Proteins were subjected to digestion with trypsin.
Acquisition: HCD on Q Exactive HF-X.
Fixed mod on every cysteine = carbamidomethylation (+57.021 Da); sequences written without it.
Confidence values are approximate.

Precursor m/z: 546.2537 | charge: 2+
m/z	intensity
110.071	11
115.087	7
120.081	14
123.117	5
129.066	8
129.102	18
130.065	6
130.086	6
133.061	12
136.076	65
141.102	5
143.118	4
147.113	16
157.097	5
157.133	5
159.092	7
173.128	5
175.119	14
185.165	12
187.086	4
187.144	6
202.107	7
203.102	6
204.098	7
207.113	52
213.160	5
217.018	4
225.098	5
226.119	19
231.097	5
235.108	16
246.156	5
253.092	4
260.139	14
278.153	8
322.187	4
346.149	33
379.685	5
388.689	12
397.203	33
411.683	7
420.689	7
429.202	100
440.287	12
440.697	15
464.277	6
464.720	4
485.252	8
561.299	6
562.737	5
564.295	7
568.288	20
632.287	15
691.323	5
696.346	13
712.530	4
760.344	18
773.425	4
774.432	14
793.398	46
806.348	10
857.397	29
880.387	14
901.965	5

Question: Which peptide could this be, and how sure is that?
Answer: YAPQM(+15.99)YFR
Estimated confidence: 0.99

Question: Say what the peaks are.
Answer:
imm. F 120.081
imm. Y 136.076
y1 175.119
a2 207.113
PQ internal 226.119
b2 235.108
y2 322.187
y6-64^2 397.203
y6-17^2 420.689
y6^2 429.202
y7^2 464.720
y3 485.252
y4-64 568.288
y4 632.287
y5-64 696.346
y5 760.344
y6-64 793.398
y6 857.397